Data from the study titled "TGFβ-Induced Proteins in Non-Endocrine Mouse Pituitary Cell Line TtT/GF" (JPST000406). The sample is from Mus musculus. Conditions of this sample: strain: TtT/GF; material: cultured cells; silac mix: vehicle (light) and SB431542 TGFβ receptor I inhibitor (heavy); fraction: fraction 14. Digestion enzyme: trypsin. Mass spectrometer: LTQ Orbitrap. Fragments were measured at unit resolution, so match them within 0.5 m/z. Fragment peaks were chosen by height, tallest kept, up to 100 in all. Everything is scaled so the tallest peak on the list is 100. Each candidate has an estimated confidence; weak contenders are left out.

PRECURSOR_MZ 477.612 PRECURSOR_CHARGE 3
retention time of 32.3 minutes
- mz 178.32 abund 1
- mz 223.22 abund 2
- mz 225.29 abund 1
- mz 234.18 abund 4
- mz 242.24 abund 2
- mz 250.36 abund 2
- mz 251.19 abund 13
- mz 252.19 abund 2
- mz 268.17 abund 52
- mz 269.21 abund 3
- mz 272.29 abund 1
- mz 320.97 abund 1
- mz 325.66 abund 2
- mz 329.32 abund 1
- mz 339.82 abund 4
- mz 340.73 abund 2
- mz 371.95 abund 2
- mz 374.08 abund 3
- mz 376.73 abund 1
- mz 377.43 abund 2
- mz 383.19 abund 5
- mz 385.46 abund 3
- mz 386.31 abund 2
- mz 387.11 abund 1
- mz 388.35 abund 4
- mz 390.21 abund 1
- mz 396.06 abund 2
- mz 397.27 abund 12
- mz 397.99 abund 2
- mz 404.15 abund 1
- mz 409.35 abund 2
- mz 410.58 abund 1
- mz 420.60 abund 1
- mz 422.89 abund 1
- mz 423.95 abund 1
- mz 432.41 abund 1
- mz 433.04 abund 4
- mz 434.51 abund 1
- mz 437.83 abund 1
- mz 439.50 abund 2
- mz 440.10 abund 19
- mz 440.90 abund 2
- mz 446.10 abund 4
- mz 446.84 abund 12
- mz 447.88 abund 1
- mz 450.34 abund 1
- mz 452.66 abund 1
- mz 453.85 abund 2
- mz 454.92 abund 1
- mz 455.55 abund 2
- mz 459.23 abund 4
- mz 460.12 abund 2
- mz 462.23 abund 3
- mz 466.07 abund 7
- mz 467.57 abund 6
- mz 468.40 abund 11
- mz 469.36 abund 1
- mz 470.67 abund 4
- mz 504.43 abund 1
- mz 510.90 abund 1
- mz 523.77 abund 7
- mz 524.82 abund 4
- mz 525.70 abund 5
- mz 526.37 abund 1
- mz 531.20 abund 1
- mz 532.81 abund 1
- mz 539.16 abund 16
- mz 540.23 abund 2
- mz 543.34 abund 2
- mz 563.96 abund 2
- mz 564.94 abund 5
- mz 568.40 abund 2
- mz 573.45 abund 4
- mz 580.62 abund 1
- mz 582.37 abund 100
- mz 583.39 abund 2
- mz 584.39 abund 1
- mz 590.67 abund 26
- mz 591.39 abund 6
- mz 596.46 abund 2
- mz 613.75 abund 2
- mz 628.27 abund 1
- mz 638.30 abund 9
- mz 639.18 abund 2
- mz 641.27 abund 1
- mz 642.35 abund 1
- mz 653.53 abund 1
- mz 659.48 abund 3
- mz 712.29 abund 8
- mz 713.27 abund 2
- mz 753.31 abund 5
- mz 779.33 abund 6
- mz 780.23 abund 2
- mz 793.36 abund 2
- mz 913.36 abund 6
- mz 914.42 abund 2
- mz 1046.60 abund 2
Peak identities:
y2: 268.17
y3: 383.19
y5: 539.16
y6: 638.30
y7: 753.31
y10^2: 523.77
y11^2: 590.67
y12^2: 659.48
y12^3: 440.10
b2: 251.19
b6^2: 339.82
b7: 793.36
b7^2: 397.27
b8^2: 446.84
b11^2: 582.37
y5 isotope: 540.23
y6 isotope: 639.18
Assignment: LHK(+6)PPVDVGVDSR(+6)
Confidence: near certain
Competing matches: none
PTMs: a heavy SILAC label on K3 and a heavy SILAC label on R13
Elemental formula: C50[13C]12H103N19O19
Theoretical neutral mass: 1429.8080 Da
Matched intensity: 60%
Protein's organism: Mus musculus
Residues whose order the peaks leave open: P4-V6, G9-V10, S12-R13